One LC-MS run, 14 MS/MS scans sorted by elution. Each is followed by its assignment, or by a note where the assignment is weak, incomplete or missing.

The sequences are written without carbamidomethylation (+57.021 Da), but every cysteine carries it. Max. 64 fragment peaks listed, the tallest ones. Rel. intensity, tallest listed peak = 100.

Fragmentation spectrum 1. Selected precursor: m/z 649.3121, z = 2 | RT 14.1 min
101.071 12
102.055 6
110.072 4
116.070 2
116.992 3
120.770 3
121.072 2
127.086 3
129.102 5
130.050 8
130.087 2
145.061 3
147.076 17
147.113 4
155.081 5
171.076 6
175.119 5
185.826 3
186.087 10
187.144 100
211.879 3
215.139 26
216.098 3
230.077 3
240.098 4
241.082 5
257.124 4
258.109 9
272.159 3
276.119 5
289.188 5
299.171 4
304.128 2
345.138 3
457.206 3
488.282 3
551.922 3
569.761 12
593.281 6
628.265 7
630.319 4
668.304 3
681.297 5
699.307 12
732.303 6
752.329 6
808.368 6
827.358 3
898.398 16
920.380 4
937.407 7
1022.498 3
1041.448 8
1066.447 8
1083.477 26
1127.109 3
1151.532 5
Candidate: TLGQAQAHSQEQ, confident, 99%
Intensity explained: 68%
Precursor neutral mass: 1296.610 Da
Labelled peaks:
mz,ion
187.144,a2
215.139,b2
1083.477,y10
147.076,y1
898.398,y8
101.071,imm. Q
699.307,y6
186.087,internal GQ
258.109,y2-H2O
130.050,y1-NH3
1066.447,y10-NH3
628.265,y5
102.055,imm. E
681.297,y6-H2O
1151.532,b11
276.119,y2
257.124,internal GQA
110.072,imm. H
299.171,internal LGQ
827.358,y7
1022.498,b10
272.159,b3
216.098,internal SQ
345.138,internal SQE

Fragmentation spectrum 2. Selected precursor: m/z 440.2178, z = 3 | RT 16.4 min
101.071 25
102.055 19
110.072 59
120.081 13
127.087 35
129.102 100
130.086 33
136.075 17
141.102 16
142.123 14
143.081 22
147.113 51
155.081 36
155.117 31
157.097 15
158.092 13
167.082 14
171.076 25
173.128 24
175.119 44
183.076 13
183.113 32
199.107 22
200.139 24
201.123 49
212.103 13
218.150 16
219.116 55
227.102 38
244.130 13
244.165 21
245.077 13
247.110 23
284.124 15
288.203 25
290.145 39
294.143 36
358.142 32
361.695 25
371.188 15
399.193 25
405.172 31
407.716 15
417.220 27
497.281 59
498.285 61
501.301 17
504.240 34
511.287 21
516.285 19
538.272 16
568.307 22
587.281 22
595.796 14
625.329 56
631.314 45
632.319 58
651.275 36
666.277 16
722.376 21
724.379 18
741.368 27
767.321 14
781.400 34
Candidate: GPSGP[Oxidation]QGPGGPP[Oxidation]GPK, doubtful, 30%; alternatively GP[Oxidation]SGPQGPGGPP[Oxidation]GPK, doubtful, 20%; alternatively GPSGPQGP[Oxidation]GGPP[Oxidation]GPK, doubtful, 15%
These differ only in where the modification sits.
Precursor neutral mass: 1317.632 Da
Labelled peaks, taking the likeliest candidate:
mz,ion
129.102,y1-H2O
625.329,y7
147.113,y1
631.314,y14++
155.081,b2
127.087,a2
130.086,y1-NH3
101.071,imm. Q
361.695,y8++
568.307,y6
199.107,y4-NH3++
722.376,y8
511.287,y5
244.165,y2
212.103,internal GPG

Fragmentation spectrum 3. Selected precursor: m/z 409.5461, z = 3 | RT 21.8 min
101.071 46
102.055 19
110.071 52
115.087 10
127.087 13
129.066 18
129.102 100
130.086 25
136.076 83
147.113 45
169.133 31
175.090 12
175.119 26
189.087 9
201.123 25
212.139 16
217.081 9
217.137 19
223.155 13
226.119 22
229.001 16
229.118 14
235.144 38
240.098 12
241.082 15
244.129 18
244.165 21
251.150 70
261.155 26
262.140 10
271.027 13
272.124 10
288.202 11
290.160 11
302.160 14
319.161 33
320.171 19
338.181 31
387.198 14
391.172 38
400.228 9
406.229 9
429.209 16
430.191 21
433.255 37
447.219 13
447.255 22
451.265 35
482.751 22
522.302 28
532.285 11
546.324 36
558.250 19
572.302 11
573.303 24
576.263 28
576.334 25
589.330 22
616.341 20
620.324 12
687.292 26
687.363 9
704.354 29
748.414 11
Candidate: HLSIAQEQGDK at M+1, confident, 99%
Intensity explained: 46%
Precursor neutral mass: 1225.616 Da (M+1 peak)
Labelled peaks:
mz,ion
129.102,y1-H2O
251.150,b2
110.071,imm. H
101.071,imm. Q
147.113,y1
433.255,b4-H2O
451.265,b4
319.161,y3
338.181,b3
576.263,y5
522.302,b5
687.292,y6-NH3
130.086,y1-NH3
430.191,y4-NH3
558.250,y5-H2O
320.171,b3-H2O
102.055,imm. E
244.129,y2-H2O
429.209,y4-H2O
223.155,a2
447.219,y4
262.140,y2

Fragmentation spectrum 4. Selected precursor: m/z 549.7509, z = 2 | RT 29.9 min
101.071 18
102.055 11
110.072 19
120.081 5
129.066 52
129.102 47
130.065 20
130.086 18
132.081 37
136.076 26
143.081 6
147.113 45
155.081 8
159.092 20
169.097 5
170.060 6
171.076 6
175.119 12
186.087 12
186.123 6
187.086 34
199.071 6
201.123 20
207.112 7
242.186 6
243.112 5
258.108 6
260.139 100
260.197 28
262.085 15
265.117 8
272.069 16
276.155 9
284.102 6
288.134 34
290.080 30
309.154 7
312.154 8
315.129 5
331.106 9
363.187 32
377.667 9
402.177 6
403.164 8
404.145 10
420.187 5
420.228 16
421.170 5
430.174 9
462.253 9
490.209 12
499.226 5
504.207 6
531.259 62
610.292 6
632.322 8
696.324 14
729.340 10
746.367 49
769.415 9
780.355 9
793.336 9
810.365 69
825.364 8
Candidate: TWNM[Oxidation]SVSEK at M+1, confident, 99%
Intensity explained: 44%
Precursor neutral mass: 1097.487 Da (M+1 peak)
Labelled peaks:
mz,ion
260.139,a2
810.365,y7
746.367,y7-CH4SO
129.102,y1-H2O
147.113,y1
288.134,b2
363.187,y3
159.092,imm. W
130.086,y1-NH3
696.324,y6
490.209,y8-NH3++
102.055,imm. E
462.253,y4
793.336,y7-NH3
276.155,y2
632.322,y6-CH4SO
402.177,b3

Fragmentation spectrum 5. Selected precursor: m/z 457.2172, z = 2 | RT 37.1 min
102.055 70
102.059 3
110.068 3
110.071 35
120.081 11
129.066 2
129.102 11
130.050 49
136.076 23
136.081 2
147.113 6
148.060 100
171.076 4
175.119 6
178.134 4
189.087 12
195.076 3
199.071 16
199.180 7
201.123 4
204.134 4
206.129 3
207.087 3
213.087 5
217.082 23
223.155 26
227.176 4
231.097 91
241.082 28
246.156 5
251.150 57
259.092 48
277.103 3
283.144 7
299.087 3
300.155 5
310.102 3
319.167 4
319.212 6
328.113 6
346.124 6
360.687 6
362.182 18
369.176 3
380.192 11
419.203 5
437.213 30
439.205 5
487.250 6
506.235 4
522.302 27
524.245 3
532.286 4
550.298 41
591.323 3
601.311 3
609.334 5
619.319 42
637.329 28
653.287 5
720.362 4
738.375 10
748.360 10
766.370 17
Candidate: HLEGLSEE, confident, 99%
Intensity explained: 70%
Precursor neutral mass: 912.420 Da
Labelled peaks:
mz,ion
148.060,y1
102.055,imm. E
251.150,b2
130.050,y1-H2O
259.092,y2-H2O
619.319,b6-H2O
550.298,b5
110.071,imm. H
437.213,b4
637.329,b6
522.302,a5
223.155,a2
217.082,internal SE
362.182,b3-H2O
766.370,b7
199.071,internal SE-H2O
189.087,internal SE-CO
380.192,b3
748.360,b7-H2O
738.375,a7
346.124,y3-H2O
609.334,a6
300.155,internal LEG
419.203,b4-H2O
201.123,internal LS
532.286,b5-H2O
319.167,b6++
277.103,y2

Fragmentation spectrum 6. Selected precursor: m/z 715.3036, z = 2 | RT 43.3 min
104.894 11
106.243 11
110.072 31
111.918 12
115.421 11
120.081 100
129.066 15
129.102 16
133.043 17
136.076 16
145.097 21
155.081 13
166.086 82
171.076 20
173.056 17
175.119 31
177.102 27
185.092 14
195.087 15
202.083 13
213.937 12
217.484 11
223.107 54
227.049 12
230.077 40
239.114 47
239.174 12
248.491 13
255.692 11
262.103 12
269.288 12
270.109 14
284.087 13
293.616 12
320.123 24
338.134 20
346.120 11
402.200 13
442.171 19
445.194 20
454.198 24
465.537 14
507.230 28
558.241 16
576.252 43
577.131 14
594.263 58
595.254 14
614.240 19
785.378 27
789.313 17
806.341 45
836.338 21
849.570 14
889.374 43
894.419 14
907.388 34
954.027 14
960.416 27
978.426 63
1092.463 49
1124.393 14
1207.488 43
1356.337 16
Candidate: HTGPNSPDTANDGF, confident, 99%
Intensity explained: 64%
Precursor neutral mass: 1428.593 Da
Labelled peaks:
mz,ion
120.081,imm. F
166.086,y1
978.426,b10
594.263,b6
223.107,y2
1092.463,b11
239.114,b2
806.341,b8
1207.488,b12
576.252,b6-H2O
889.374,b9-H2O
230.077,internal ND
907.388,b9
110.072,imm. H
507.230,b5
960.416,b10-H2O
320.123,y3-H2O
454.198,b9++
836.338,y8
338.134,y3
445.194,b9-H2O++
614.240,internal PDTAND
173.056,internal DG
789.313,b8-NH3
185.092,internal SP
155.081,internal GP
202.083,internal NS

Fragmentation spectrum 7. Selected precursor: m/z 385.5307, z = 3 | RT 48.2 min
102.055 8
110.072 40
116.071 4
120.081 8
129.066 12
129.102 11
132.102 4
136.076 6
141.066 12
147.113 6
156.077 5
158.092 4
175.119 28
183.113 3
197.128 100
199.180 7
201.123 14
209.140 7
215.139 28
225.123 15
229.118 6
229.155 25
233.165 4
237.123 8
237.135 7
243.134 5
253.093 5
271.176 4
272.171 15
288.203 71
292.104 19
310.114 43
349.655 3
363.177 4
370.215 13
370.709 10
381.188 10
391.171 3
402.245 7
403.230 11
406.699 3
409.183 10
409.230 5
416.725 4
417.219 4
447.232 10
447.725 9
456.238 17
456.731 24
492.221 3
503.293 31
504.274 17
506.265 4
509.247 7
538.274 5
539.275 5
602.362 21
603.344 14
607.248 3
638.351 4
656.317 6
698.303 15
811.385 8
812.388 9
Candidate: ELGDHVTN[Deamidated]LR, fairly confident, 95%
Intensity explained: 41%
Precursor neutral mass: 1153.570 Da
Labelled peaks:
mz,ion
288.203,y2
310.114,internal GDH
110.072,imm. H
215.139,a2
175.119,y1
456.731,y8++
504.274,y4
225.123,b2-H2O
603.344,y5
403.230,y3
370.709,y6++
409.183,internal GDHV
447.725,y8-H2O++
102.055,a1
243.134,b2
158.092,y1-NH3
271.176,y2-NH3

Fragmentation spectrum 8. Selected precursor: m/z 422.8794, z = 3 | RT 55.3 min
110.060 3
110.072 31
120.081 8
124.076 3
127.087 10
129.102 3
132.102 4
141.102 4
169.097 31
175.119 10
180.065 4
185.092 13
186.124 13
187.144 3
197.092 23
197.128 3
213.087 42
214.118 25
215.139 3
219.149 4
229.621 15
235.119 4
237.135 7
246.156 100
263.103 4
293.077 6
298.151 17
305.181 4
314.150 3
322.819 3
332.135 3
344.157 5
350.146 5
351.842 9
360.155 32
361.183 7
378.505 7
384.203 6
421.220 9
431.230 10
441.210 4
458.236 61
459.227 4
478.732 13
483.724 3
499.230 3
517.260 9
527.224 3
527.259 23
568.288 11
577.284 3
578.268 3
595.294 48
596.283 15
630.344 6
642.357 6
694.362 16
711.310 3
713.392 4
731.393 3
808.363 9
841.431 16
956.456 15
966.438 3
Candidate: VNPDFVHPDAR, confident, 99%
Intensity explained: 78%
Precursor neutral mass: 1265.616 Da
Labelled peaks:
mz,ion
246.156,y2
458.236,y4
595.294,y5
213.087,internal PD
360.155,internal PDF
110.072,imm. H
214.118,b2
527.259,y9++
197.092,b2-NH3
298.151,y5++
841.431,y7
694.362,y6
229.621,y4++
596.283,internal PDFVH
956.456,y8
185.092,internal PD-CO
478.732,y8++
186.124,a2
175.119,y1
421.220,y7++
351.842,y9+++
120.081,imm. F
237.135,internal VH
361.183,y3
384.203,internal FVH
344.157,y3-NH3
350.146,internal HPD
459.227,internal PDFV
235.119,internal HP
441.210,y4-NH3
263.103,internal DF
578.268,y5-NH3
499.230,internal DFVH
577.284,y5-H2O

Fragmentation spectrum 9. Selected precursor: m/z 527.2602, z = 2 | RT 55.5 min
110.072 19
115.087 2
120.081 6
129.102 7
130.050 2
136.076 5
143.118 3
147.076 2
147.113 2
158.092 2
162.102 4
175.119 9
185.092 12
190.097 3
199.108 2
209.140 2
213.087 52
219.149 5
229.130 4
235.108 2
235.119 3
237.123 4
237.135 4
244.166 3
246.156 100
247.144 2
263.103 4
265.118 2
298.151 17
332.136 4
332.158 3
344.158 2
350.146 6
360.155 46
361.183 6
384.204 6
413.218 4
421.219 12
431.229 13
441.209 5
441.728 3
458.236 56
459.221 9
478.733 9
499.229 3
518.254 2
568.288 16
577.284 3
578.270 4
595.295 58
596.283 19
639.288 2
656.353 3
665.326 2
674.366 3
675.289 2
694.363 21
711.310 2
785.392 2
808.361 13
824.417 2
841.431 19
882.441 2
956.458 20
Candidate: PDFVHPDAR, confident, 99%
Intensity explained: 90%
Precursor neutral mass: 1052.506 Da
Labelled peaks:
mz,ion
246.156,y2
595.295,y5
458.236,y4
213.087,b2
360.155,b3
694.363,y6
956.458,y8
841.431,y7
596.283,b5
110.072,imm. H
298.151,y5++
568.288,a5
431.229,a4
808.361,b7
185.092,a2
421.219,y7++
175.119,y1
478.733,y8++
459.221,b4
120.081,imm. F
361.183,y3
350.146,internal HPD
384.204,internal FVH
219.149,internal FV-CO
441.209,b4-H2O
263.103,internal DF
229.130,y2-NH3
578.270,b5-H2O
237.135,internal VH
235.119,internal HP
499.229,internal DFVH
577.284,y5-H2O
332.158,a3
344.158,y3-NH3
235.108,internal DF-CO
518.254,precursor-H2O++
158.092,y1-NH3
209.140,internal VH-CO
247.144,internal FV

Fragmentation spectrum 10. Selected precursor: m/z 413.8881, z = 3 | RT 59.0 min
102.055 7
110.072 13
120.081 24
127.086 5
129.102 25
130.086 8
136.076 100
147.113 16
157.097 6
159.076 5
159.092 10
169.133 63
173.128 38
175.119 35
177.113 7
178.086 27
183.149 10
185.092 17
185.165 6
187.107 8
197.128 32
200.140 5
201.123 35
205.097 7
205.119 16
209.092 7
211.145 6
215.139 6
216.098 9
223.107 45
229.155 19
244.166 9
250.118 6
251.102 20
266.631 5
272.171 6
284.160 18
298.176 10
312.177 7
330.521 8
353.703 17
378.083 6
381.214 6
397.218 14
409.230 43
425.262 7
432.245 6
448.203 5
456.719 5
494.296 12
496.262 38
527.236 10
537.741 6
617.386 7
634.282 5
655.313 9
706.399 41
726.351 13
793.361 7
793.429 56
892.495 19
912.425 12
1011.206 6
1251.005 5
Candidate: YSPVSPLSPHR, confident, 99%
Intensity explained: 69%
Precursor neutral mass: 1238.642 Da
Labelled peaks:
mz,ion
136.076,imm. Y
169.133,internal PV-CO
793.429,y7
223.107,a2
409.230,y3
706.399,y6
173.128,internal LS-CO
496.262,y4
201.123,internal LS
175.119,y1
197.128,internal PV
251.102,b2
892.495,y8
284.160,internal SPV
353.703,y6++
185.092,internal SP
205.119,y3++
397.218,y7++
110.072,imm. H
494.296,internal PVSPL
298.176,internal SPL
183.149,internal PL-CO
187.107,internal VS
330.521,y9+++
312.177,y2
157.097,internal SP-CO
381.214,internal PVSP
211.145,internal PL

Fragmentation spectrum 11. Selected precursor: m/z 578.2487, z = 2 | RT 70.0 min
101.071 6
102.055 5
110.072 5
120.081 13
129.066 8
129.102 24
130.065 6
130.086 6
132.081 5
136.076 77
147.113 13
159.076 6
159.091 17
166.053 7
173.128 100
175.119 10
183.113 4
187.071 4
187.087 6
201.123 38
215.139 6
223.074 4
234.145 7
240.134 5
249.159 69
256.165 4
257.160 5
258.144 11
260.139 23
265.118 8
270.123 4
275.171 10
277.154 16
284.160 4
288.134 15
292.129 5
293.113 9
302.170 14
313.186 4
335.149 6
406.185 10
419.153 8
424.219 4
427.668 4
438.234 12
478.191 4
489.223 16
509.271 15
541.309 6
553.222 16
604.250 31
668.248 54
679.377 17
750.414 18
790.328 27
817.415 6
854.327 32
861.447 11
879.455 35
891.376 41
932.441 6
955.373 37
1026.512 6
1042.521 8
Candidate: SLTWDM[Oxidation]ACR, confident, 99%
Intensity explained: 47%
Precursor neutral mass: 1154.483 Da
Labelled peaks:
mz,ion
173.128,a2
668.248,y5
891.376,y7-CH4SO
201.123,b2
955.373,y7
854.327,y6
604.250,y5-CH4SO
790.328,y6-CH4SO
159.091,imm. W
553.222,y4
489.223,y4-CH4SO
302.170,b3
175.119,y1
406.185,y3
419.153,y6-NH3++
335.149,y2
427.668,y6++
284.160,b3-H2O
183.113,b2-H2O
478.191,y7++

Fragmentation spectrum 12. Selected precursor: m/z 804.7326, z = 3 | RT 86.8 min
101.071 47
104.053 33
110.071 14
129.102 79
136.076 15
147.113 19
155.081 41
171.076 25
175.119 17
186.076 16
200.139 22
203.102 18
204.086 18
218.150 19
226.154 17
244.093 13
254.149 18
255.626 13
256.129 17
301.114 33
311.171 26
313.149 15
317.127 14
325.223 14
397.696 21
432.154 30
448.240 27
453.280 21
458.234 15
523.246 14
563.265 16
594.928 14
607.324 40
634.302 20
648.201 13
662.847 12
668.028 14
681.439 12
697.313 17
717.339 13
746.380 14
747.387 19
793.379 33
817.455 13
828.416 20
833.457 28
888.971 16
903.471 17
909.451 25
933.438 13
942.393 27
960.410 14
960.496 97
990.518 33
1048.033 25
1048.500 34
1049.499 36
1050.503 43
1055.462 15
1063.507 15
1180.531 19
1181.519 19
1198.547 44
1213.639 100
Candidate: MGQN[Deamidated]GQEPVKQPGVGVGLADTEAK at M+1, fairly confident, 90%
Intensity explained: 63%
Precursor neutral mass: 2411.176 Da (M+1 peak)
Labelled peaks:
mz,ion
1213.639,y13
960.496,y10
129.102,y1-H2O
101.071,imm. Q
1198.547,b11
155.081,internal PG
607.324,y13++
104.053,imm. M
990.518,y20++
301.114,internal GQN[Deamidated]
432.154,b4
833.457,y17++
448.240,y4
942.393,b9
311.171,internal PGVG
1048.033,y21++
200.139,y2-H2O
453.280,internal PVKQ
634.302,y6
147.113,y1
1180.531,b11-H2O
218.150,y2
1181.519,b11-NH3
747.387,y7
254.149,internal PGV
903.471,y9
888.971,y18-H2O++
563.265,y5
317.127,b3
325.223,internal PVK
244.093,internal QN[Deamidated]
717.339,b14-H2O++

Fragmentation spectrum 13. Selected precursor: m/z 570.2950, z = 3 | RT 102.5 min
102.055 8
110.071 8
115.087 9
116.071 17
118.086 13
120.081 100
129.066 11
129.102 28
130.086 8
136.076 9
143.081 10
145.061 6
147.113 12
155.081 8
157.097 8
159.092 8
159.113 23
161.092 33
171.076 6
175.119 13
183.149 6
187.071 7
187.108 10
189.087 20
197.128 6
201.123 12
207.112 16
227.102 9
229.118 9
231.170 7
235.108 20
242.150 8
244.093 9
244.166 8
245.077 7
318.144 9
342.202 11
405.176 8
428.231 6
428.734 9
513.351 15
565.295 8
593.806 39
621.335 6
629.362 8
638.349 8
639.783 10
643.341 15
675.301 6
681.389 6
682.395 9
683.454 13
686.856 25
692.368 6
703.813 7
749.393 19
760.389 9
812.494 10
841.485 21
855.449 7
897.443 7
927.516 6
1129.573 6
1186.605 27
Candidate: TSFSVGSDDELGPIRK at M+1, fairly confident, 90%
Intensity explained: 61%
Precursor neutral mass: 1707.863 Da (M+1 peak)
Labelled peaks:
mz,ion
120.081,imm. F
593.806,y11++
161.092,a2
129.102,y1-H2O
1186.605,y11
686.856,y13++
159.113,internal SV-CO
235.108,internal SF
189.087,b2
207.112,internal SF-CO
513.351,y4
643.341,y12++
683.454,y6
147.113,y1
187.108,internal SV
812.494,y7
318.144,b3-H2O
760.389,y14++
130.086,y1-NH3
405.176,b4-H2O
155.081,internal GP
565.295,y10++
157.097,internal VG
102.055,imm. E
245.077,internal DE
1129.573,y10
171.076,b2-H2O
145.061,internal GS
927.516,y8

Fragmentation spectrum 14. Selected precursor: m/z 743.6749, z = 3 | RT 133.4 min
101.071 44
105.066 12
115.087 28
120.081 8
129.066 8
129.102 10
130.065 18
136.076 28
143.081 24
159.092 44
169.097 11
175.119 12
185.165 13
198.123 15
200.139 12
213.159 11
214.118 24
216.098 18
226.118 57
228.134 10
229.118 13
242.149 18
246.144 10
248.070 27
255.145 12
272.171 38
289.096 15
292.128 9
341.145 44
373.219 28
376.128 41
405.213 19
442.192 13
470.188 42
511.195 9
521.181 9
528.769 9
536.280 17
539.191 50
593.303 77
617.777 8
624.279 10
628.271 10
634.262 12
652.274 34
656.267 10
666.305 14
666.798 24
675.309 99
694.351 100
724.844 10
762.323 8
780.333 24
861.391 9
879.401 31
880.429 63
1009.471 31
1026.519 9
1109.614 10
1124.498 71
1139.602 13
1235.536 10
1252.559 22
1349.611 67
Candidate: SCQYLQVPQDEWTGYTPR at M+1, confident, 99%
Intensity explained: 83%
Precursor neutral mass: 2228.003 Da (M+1 peak)
Labelled peaks:
mz,ion
694.351,y6
675.309,y11++
593.303,y5
1124.498,y9
1349.611,y11
880.429,y7
226.118,internal PQ
539.191,b4
341.145,internal PQD
101.071,imm. Q
159.092,imm. W
470.188,internal PQDE
376.128,b3
272.171,y2
652.274,b5
879.401,b7
1009.471,y8
136.076,imm. Y
373.219,y3
248.070,b2
780.333,b6
666.798,y11-NH3++
1252.559,y10
405.213,internal QYL
242.149,internal LQ
536.280,y4
289.096,internal CQ
198.123,internal PQ-CO
666.305,y11-H2O++
175.119,y1
200.139,internal QV-CO
255.145,y2-NH3
634.262,b5-H2O
228.134,internal QV
656.267,internal PQDEW
1235.536,y10-NH3
724.844,y12++
624.279,a5
521.181,b4-H2O
511.195,a4
861.391,b7-H2O
292.128,internal QY
617.777,y10-H2O++
762.323,b6-H2O

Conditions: Organism: Homo sapiens. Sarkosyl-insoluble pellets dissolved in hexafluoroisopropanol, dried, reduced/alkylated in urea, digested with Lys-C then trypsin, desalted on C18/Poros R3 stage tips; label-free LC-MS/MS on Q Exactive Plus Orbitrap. Sample conditions: material: brain; extract: sarkosyl-insoluble fraction; clinical group: Parkinson's disease; method: label-free LC-MS/MS, Q Exactive Plus. The peptides result from digestion with trypsin. Fragmentation: HCD.